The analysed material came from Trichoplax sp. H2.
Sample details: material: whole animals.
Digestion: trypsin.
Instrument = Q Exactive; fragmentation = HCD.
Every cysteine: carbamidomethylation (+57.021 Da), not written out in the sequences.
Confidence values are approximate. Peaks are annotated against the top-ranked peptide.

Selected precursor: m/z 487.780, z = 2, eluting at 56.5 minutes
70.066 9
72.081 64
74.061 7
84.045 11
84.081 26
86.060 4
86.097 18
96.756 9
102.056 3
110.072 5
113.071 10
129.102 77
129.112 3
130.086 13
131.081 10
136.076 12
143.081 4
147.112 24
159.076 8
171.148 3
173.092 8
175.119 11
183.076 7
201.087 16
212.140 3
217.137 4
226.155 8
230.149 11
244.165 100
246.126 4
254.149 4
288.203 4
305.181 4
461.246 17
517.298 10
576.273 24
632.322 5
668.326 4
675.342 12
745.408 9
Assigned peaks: 147.112 is y1; 517.298 is y5; 632.322 is y6; 745.408 is y7; 230.149 is b2; 129.102 is y1-H2O; 130.086 is y1-NH3; 212.140 is b2-H2O; 74.061 is a1; 72.081 is Imm-V; 84.081 is Imm-K-NH3; 86.097 is Imm-L/I
Top hit: TKIDVGVDK (almost certain)
Molecular formula: C42H75N11O15; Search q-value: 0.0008; Source protein: EF-hand domain-containing protein (TRIADDRAFT_63505, B3RLB0); Residues: 47-55; Precursor neutral mass: 973.545 Da; Order not shown by the fragments: T1-K2, V5-D8